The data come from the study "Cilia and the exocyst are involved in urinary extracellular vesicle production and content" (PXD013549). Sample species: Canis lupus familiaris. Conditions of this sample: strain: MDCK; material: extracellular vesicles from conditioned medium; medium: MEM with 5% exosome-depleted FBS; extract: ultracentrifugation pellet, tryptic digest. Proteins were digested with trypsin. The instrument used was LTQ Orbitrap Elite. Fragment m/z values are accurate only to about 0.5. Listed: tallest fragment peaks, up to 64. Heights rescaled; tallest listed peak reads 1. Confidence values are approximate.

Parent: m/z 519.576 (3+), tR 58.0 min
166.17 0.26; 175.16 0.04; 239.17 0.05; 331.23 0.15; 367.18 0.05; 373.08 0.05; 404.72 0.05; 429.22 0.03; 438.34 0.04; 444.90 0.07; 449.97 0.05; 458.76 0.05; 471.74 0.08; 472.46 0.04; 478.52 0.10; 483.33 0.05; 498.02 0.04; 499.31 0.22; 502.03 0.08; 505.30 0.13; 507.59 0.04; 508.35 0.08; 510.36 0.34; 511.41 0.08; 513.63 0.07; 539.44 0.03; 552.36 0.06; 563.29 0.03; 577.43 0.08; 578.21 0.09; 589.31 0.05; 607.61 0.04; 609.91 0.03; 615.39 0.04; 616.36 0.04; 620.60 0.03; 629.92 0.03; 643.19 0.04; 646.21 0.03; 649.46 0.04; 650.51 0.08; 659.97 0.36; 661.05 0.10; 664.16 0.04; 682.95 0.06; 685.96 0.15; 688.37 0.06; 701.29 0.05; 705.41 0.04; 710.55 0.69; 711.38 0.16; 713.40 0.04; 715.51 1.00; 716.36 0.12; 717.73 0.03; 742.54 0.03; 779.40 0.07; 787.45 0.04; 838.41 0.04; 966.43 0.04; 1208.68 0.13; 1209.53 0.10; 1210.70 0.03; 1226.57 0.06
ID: HTYYVC(cam)TWDRR (almost certain)
Modifications: carbamidomethylation on C6
Elemental formula: C69H97N21O19S
Calculated monoisotopic mass: 1555.6990 Da
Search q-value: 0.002
Peak identities:
m/z 175.16: y(1)
m/z 331.23: y(2)
m/z 166.17: y(2) 2+
m/z 367.18: y(5) 2+
m/z 578.21: y(8) 2+
m/z 659.97: y(9) 2+
m/z 710.55: y(10) 2+
m/z 239.17: b(2)
m/z 664.16: b(5)
m/z 1226.57: b(9)
m/z 429.22: y(3)-NH3
m/z 615.39: y(4)-NH3